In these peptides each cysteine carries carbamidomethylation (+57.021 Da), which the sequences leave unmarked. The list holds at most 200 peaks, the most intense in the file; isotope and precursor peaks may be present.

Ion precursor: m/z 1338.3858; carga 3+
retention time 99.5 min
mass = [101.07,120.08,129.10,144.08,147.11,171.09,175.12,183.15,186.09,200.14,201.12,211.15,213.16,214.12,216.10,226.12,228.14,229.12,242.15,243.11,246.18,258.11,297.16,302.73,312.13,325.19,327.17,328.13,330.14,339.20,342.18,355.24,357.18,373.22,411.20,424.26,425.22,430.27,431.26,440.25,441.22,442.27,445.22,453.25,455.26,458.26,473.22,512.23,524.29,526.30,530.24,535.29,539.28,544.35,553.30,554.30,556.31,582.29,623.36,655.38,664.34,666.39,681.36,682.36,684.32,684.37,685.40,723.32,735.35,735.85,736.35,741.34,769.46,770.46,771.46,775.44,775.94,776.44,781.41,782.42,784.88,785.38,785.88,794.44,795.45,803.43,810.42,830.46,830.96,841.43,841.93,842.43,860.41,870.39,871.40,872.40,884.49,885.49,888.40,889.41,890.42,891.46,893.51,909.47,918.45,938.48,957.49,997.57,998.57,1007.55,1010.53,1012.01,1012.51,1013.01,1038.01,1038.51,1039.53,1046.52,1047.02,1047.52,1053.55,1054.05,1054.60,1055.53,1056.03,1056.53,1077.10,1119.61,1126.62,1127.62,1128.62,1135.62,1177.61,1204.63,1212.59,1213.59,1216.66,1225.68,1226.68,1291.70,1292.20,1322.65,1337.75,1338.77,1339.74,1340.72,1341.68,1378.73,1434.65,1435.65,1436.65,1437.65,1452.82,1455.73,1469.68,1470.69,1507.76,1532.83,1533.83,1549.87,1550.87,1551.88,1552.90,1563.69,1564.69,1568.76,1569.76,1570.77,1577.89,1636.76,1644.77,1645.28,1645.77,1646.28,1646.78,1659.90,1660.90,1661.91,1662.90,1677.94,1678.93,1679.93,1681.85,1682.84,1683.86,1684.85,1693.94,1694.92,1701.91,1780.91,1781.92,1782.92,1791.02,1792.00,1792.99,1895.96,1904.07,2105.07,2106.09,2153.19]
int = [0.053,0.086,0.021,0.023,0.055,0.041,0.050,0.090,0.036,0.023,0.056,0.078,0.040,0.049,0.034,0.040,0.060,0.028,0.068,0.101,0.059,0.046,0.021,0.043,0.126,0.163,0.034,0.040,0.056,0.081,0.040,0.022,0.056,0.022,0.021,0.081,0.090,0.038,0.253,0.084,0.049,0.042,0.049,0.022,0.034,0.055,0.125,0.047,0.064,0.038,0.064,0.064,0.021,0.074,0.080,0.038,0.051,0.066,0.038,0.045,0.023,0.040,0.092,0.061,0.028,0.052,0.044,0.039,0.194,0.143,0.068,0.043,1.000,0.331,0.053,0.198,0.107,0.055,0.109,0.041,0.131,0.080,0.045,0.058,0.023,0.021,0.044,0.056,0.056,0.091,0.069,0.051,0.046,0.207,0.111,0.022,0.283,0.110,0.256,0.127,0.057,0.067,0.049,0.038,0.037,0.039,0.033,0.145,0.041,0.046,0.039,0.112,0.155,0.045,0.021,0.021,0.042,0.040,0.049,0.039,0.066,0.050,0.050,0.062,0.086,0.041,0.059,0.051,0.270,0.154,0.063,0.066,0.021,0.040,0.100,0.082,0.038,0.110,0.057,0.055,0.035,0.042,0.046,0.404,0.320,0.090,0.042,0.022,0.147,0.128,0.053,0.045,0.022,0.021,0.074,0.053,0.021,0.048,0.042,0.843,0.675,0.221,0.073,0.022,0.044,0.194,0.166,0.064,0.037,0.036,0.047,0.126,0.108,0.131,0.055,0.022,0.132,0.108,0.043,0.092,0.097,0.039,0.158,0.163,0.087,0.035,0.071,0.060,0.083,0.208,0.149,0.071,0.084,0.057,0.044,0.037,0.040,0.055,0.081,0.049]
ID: GGPGGFGPGGFPGGIQEVIVNQSLLQPLNVEIDPQIGQVK 0.99
Modified residues: none
Elemental formula: C181H286N48O55
Precursor mass error: +7.4 ppm
Share of listed intensity explained: 63%
Bonds covered: 24 of 39
Measured neutral mass: 4012.136 Da
Order taken from the database: G1-F6, P12-I15, Q16-E17, N21-L24, L28-N29, P34-Q35, G37-Q38
Labelled peaks: 101.07 is imm Q; 120.08 is imm F; 129.10 is y1-H2O; 147.11 is y1; 183.15 is int. PL-CO; 186.09 is int. GQ; 200.14 is int. LN-CO; 201.12 is int. SL; 211.15 is int. PL; 213.16 is int. VI; 214.12 is int. VN; 216.10 is int. QS; 226.12 is int. QP; 228.14 is int. LN; 229.12 is int. EV; 242.15 is int. IQ; 243.11 is int. NQ; 246.18 is y2; 258.11 is int. QE; 312.13 is int. NQS-H2O; 325.19 is int. PLN; 330.14 is int. NQS; 339.20 is int. LQP; 342.18 is int. VNQ; 355.24 is int. LLQ; 357.18 is int. QEV; 424.26 is int. PLNV; 431.26 is y4; 442.27 is int. QSLL; 445.22 is a6; 453.25 is int. QPLN; 455.26 is int. IVNQ; 473.22 is b6; 512.23 is b7-H2O; 524.29 is int. PQIGQ; 530.24 is b7; 544.35 is y5; 553.30 is int. PLNVE; 554.30 is int. PLNVE M+1; 582.29 is int. PGGIQE; 623.36 is int. PQIGQV; 655.38 is y6-NH3; 666.39 is int. PLNVEI; 684.32 is b9; 723.32 is b10-H2O; 741.34 is b10; 769.46 is y7; 770.46 is y7 M+1; 771.46 is y7 M+2; 775.44 is y14^2+; 775.94 is y14^2+ M+1; 776.44 is y14^2+ M+2; 830.46 is y15-H2O^2+; 830.96 is y15-H2O^2+ M+1; 860.41 is a11; 870.39 is b11-H2O; 871.40 is b11-H2O M+1; 872.40 is b11-H2O M+2; 884.49 is y8; 885.49 is y8 M+1; 888.40 is b11; 889.41 is b11 M+1; 890.42 is b11 M+2; 997.57 is y9; 998.57 is y9 M+1; 1126.62 is y10; 1127.62 is y10 M+1; 1128.62 is y10 M+2; 1212.59 is b15; 1213.59 is b15 M+1; 1225.68 is y11; 1226.68 is y11 M+1; 1452.82 is y13; 1469.68 is b17; 1470.69 is b17 M+1; 1532.83 is y14-NH3; 1533.83 is y14-NH3 M+1; 1549.87 is y14; 1550.87 is y14 M+1; 1551.88 is y14 M+2; 1568.76 is b18; 1569.76 is b18 M+1; 1570.77 is b18 M+2; 1659.90 is y15-H2O; 1660.90 is y15-NH3; 1661.91 is y15-NH3 M+1; 1677.94 is y15; 1678.93 is y15 M+1; 1679.93 is y15 M+2; 1681.85 is b19; 1682.84 is b19 M+1; 1683.86 is b19 M+2; 1684.85 is b19 M+3; 1693.94 is y32^2+; 1780.91 is b20; 1781.92 is b20 M+1; 1782.92 is b20 M+2; 1791.02 is y16

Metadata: Organism of origin: Homo sapiens. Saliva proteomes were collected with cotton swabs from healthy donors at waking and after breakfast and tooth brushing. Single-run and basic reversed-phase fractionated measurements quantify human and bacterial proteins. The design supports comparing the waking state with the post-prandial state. Sample conditions: material: saliva; clinical group: healthy; fraction: 3. Which fragmentation method? HCD.